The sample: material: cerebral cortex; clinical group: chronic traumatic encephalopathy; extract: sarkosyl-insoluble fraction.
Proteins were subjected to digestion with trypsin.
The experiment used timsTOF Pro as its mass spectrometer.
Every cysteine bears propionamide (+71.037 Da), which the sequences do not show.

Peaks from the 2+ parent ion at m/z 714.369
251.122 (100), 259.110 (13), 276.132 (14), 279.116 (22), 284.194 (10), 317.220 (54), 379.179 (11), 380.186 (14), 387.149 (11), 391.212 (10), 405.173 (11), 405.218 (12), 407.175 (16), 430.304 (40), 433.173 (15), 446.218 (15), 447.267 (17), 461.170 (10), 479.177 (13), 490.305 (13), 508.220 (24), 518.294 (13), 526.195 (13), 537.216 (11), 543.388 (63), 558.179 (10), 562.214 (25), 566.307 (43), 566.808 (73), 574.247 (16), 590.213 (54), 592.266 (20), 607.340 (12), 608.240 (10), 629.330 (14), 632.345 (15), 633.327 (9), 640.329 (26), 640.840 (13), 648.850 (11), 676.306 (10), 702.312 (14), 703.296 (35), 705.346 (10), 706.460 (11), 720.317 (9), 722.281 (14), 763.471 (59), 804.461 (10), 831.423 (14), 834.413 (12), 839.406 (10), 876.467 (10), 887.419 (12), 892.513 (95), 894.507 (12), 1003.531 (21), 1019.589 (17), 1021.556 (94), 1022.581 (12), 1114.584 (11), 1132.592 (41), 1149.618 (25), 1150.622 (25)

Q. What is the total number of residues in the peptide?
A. The peptide is 12 residues long.

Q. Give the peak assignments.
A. a2 (251.122) | b2 (279.116) | y3 (317.220) | a3 (379.179) | int QEE (387.149) | b3 (407.175) | y4 (430.304) | int EEGY (479.177) | y5 (543.388) | y10-H2O++ (566.307) | y10-NH3++ (566.808) | y11-NH3++ (640.329) | y11++ (648.850) | y6 (706.460) | b6 (722.281) | y7 (763.471) | y8 (892.513) | y9-H2O (1003.531) | y9 (1021.556) | y10-NH3 (1132.592) | y10 (1149.618) | y10 isotope (1150.622)

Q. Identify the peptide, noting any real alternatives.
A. MFQEEGYIIAVK [very high, 99%]

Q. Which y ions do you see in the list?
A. y3, y4, y5, y6, y7, y8, y9, y10 and y11.

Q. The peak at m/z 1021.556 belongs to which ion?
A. m/z 1021.556 is labelled y9, which refers to the last 9 residues (EEGYIIAVK), charge 1+.